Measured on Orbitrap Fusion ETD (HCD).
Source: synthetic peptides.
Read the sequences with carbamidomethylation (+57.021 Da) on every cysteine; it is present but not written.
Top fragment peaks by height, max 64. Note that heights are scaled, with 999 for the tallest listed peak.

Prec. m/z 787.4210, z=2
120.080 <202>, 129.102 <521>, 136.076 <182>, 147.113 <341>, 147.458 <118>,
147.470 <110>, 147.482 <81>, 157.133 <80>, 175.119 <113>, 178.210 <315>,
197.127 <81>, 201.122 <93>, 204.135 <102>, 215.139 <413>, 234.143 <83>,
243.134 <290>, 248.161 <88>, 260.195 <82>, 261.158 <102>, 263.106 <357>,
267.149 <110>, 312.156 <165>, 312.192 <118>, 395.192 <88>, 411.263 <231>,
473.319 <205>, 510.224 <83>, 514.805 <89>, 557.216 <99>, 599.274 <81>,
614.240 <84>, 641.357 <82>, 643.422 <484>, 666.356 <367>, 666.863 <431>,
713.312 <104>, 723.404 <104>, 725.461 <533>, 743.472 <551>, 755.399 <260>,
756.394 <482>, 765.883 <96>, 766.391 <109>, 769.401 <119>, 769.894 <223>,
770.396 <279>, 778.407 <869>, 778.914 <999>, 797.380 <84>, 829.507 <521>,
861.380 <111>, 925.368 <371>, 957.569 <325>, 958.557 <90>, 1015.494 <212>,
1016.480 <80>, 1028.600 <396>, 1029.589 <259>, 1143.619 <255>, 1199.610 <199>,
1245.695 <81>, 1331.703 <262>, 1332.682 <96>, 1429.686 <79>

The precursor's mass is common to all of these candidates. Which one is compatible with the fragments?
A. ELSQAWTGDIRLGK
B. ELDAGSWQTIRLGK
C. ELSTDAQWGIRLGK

The peptide is ELSTDAQWGIRLGK (C). The counts of b and y ions that match are 6 for A, 6 for B and 12 for C.

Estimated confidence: 0.99
Fragment assignments: 129.102: y1-H2O, 147.113: y1, 201.122: int LS, 204.135: y2, 215.139: a2, 243.134: b2, 312.156: b3-H2O, 473.319: y4, 514.805: y9²⁺, 599.274: b6-H2O, 643.422: y6, 666.356: y12²⁺, 666.863: y12²⁺ isotope, 778.407: precursor-H2O²⁺, 778.914: precursor-NH3²⁺, 829.507: y7, 957.569: y8, 958.557: y8 isotope, 1028.600: y9, 1029.589: y9 isotope, 1143.619: y10, 1331.703: y12